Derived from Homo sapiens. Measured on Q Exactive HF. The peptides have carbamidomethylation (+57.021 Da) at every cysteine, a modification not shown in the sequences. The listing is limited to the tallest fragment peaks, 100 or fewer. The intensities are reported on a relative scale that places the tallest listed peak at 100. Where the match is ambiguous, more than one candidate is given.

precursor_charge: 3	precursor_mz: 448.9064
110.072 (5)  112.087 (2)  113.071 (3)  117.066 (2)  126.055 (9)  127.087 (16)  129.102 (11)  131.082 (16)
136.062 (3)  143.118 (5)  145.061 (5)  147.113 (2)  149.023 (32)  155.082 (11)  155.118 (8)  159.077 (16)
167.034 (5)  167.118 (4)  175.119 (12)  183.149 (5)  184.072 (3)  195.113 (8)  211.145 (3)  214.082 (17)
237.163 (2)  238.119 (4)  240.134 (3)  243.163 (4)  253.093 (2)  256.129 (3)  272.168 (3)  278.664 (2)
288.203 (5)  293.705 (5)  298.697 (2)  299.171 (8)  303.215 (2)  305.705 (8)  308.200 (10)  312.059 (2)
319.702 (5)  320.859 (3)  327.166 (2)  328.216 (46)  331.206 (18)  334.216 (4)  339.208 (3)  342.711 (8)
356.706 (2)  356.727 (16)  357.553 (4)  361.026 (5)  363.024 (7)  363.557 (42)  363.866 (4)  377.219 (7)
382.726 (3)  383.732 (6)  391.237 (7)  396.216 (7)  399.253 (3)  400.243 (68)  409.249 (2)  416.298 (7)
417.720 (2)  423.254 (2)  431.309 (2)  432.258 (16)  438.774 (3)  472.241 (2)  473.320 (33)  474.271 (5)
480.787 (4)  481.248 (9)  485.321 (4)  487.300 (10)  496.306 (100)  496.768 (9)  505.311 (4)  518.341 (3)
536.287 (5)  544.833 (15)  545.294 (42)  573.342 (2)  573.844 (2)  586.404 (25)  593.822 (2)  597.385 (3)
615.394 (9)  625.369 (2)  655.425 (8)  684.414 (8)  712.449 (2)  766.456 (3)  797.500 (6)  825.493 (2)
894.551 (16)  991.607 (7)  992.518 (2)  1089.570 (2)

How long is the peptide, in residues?
A total of 12 residues.

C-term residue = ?
The residue is lysine (K).

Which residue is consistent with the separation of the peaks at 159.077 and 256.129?
They sit 97.052 apart, and that matches proline (P) (residue mass 97.053).

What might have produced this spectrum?
TGPPPIS(+79.97)PSKRK
Certainty: near certain
Other possibilities: nothing close

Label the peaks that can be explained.
496.306 = y9-H3PO4 2+, 545.294 = y9 2+, 894.551 = y8-H3PO4, 131.082 = a2, 159.077 = b2, 544.833 = y10-H3PO4 2+, 129.102 = y1-H2O, 308.200 = y5 2+, 615.394 = y5, 496.768 = y8 2+, 342.711 = y6-H3PO4 2+, 684.414 = y6-H3PO4, 991.607 = y9-H3PO4, 396.216 = y10 3+, 797.500 = y7-H3PO4, 536.287 = y9-H2O 2+, 363.866 = y9 3+, 238.119 = b3-H2O, 399.253 = y7-H3PO4 2+, 597.385 = y5-H2O, 518.341 = y4, 256.129 = b3, 573.844 = y11-H3PO4 2+ M+1, 303.215 = y2, 573.342 = y11-H3PO4 2+, 593.822 = y10 2+, 431.309 = y3, 147.113 = y1, 1089.570 = y9, 112.087 = immonium R-NH3